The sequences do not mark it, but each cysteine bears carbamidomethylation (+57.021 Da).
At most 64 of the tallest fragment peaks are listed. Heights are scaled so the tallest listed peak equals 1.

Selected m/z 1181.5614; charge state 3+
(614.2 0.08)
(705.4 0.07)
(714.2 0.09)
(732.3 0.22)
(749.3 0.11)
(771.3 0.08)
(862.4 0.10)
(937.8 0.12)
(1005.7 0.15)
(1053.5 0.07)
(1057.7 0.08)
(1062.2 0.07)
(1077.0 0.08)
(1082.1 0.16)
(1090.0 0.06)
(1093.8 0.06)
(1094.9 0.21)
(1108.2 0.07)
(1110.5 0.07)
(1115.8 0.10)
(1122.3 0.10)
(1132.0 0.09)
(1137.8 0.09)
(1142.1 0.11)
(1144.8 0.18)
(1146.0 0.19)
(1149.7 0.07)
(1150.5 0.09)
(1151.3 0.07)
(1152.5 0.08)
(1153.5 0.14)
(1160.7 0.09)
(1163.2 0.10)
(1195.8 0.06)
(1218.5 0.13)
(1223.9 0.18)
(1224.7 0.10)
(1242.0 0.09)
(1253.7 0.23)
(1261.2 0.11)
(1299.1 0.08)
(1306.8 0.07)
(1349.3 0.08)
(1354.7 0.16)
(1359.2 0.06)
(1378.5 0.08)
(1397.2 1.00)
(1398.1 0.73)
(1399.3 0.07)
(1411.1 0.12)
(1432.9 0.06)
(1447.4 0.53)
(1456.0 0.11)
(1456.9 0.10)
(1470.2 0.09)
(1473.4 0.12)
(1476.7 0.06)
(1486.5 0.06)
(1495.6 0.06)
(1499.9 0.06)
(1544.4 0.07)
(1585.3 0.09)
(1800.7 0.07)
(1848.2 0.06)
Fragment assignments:
614.2 → y5
732.3 → b7-NH3
749.3 → b7
862.4 → y7
937.8 → y16^2
1094.9 → y19^2
1137.8 → b21-H2O^2
1354.7 → b12
1378.5 → y12
1397.2 → y24^2
ID: NGYTTIVPDFFVGQEPWDPAGDWSTFPAWLK at M+1
Conf.: very weak, 25%
Next best: NGYTTIVPDFFVGQ(deam)EPWDPAGDWSTFPAWLK (very weak, 20%)
Either deamidation, or the instrument picked a heavier isotope.

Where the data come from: Protease for the digest: trypsin. Spectra were acquired by CID fragmentation. Low-resolution MS/MS; allow 0.5 m/z on fragment masses.